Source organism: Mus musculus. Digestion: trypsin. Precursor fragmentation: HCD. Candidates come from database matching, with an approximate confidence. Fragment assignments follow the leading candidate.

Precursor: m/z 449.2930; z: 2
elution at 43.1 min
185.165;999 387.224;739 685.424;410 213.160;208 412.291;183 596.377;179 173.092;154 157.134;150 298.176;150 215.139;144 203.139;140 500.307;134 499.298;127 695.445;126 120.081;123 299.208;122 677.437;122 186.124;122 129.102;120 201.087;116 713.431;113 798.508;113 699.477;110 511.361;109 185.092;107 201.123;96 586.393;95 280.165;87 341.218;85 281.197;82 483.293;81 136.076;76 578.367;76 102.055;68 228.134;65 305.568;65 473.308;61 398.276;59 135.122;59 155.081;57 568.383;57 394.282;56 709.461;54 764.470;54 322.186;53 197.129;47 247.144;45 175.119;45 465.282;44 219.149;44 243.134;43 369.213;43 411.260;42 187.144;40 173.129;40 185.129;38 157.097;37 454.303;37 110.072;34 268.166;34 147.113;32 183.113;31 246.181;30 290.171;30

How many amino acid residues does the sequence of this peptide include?
Residue count: 9.

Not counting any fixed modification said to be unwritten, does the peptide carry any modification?
No, none.

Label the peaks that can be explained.
- 157.097: int PS-CO
- 173.129: int SL-CO
- 183.113: int SL-H2O
- 185.092: int PS
- 185.129: y2-H2O
- 185.165: a2
- 186.124: int GK
- 201.123: int SL
- 203.139: y2
- 213.160: b2
- 280.165: int LPS-H2O
- 290.171: y3
- 298.176: int LPS
- 299.208: int LGK
- 369.213: y4-H2O
- 387.224: y4
- 398.276: b4
- 411.260: int LPSL
- 412.291: int LGKL
- 500.307: y5
- 511.361: b5
- 677.437: b7-H2O
- 685.424: y7
- 695.445: b7
- 798.508: y8

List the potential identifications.
1) VLGKLPSLA | secure, 99%

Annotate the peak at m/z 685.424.
What appears at m/z 685.424 is y7, namely the last 7 residues (GKLPSLA), charge 1+.

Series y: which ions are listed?
y2, y3, y4, y5, y7 and y8.

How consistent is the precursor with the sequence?
Against the calculated m/z of 449.2920, the error is +2.2 ppm.

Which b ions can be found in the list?
b2, b4, b5 and b7.